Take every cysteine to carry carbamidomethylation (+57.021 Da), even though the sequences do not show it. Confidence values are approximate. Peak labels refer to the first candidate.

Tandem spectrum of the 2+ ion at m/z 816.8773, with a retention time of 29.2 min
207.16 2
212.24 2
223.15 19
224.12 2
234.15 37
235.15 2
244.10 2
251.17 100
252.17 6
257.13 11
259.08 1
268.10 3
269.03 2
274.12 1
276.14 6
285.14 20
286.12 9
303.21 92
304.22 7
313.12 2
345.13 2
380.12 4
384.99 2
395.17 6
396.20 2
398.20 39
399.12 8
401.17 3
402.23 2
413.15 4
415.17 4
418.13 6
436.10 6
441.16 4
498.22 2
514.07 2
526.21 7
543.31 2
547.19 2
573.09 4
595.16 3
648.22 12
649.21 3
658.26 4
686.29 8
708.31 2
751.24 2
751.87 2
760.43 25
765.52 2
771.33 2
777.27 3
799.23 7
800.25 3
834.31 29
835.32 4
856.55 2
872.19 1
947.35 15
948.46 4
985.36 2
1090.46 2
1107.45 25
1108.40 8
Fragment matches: 303.21 (y(2)); 418.13 (y(3)); 547.19 (y(4)); 648.22 (y(5)); 777.27 (y(6)); 834.31 (y(7)); 947.35 (y(8)); 1107.45 (y(9)); 760.43 (y(12)^2); 251.17 (b(2)); 398.20 (b(3)); 526.21 (b(4)); 686.29 (b(5)); 799.23 (b(6)); 985.36 (b(8)); 285.14 (y(2)-H2O); 401.17 (y(3)-NH3); 1090.46 (y(9)-NH3); 380.12 (b(3)-H2O); 223.15 (a(2)); 658.26 (a(5)); 771.33 (a(6)); 399.12 (b(3) M+1); 649.21 (y(5) M+1); 800.25 (b(6) M+1); 835.32 (y(7) M+1); 948.46 (y(8) M+1); 1108.40 (y(9) M+1)
Assignment: IHFQCIGETEDQR (prob. 0.99)
Modified residues: only the fixed ones
Formula: C68H105N21O24S
Calculated mass: 1631.7362 Da
Share of listed intensity explained: 75%
Bond coverage: 11 of 12
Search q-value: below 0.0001
Organism: Bacillus subtilis
Measured neutral mass: 1631.740 Da
Residues the ladder does not order: Q12-R13

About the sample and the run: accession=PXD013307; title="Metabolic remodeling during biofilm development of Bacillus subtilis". The sample under study is from Bacillus subtilis subsp. subtilis NCIB 3610 = ATCC 6051 = DSM 10. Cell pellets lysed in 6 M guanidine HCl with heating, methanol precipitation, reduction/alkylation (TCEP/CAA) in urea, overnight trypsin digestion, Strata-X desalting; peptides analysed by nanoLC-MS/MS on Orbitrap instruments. Digested with trypsin. Fragmentation used: HCD. The fragment scans are low resolution (about ±0.5 m/z).